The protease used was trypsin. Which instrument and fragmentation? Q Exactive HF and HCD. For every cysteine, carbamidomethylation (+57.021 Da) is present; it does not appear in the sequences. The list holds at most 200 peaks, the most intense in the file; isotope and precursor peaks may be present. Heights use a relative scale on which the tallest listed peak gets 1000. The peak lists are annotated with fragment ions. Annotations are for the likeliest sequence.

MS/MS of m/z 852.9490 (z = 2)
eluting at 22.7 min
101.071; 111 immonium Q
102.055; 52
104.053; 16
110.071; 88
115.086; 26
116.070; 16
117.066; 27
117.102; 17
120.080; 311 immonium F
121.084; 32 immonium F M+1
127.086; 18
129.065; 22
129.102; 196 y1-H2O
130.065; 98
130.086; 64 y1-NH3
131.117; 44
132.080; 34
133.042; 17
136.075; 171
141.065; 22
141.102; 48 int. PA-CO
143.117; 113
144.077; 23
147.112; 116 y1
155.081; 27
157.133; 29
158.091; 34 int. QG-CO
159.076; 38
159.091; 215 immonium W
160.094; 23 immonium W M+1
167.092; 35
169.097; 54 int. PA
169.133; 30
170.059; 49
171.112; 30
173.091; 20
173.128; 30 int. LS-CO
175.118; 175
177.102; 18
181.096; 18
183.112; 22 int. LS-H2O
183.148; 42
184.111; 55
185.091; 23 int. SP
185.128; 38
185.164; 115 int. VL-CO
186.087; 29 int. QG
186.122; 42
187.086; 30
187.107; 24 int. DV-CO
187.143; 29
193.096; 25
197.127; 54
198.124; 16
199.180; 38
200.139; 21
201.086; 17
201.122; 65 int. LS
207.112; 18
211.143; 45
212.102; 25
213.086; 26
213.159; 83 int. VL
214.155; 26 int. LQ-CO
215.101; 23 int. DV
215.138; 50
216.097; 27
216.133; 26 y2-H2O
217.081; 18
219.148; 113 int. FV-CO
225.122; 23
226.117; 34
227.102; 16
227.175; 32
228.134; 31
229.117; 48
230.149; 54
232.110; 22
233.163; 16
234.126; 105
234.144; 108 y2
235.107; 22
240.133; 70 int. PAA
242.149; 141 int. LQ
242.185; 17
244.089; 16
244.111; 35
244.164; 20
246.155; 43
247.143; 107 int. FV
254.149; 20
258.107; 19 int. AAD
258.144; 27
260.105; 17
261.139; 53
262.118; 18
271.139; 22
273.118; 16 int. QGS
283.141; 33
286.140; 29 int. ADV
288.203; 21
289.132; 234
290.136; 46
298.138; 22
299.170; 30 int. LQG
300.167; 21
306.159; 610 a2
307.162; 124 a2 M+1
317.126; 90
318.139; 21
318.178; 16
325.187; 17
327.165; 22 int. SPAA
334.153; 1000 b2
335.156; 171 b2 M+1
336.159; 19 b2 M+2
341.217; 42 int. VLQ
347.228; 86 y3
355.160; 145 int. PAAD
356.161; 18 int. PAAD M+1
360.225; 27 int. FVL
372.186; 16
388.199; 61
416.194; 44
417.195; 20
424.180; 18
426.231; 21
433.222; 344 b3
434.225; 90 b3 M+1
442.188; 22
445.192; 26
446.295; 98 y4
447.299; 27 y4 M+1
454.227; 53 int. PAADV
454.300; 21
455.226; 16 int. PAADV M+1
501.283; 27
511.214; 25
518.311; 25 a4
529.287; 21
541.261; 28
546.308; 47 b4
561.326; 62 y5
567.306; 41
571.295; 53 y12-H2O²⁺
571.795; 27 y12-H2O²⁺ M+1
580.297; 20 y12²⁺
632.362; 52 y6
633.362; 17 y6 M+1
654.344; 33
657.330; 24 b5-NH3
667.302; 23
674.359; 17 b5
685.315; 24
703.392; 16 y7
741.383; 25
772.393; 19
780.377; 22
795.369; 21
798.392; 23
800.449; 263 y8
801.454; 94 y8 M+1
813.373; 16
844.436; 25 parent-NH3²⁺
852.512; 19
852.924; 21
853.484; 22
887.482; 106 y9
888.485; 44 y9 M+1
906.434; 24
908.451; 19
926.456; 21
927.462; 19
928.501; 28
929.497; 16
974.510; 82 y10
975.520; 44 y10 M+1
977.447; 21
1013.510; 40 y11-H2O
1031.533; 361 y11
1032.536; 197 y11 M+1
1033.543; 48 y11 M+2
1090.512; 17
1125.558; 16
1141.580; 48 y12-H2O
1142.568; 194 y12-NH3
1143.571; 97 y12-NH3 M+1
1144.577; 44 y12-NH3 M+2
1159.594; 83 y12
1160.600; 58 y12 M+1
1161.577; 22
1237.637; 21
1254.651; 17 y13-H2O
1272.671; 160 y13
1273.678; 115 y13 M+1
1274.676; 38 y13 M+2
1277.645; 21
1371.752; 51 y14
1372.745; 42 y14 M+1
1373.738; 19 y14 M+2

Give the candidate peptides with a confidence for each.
{"WFVLQGSSPAADVLSK": 0.99}

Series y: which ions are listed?
y1, y2, y3, y4, y5, y6, y7, y8, y9, y10, y11, y12, y13 and y14.

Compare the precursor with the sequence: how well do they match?
Calculated m/z: 852.9514; error: -2.8 ppm.

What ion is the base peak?
Peak m/z 334.153 -> b2: the first 2 residues (WF), charge 1+.

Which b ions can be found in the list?
b2, b3, b4 and b5.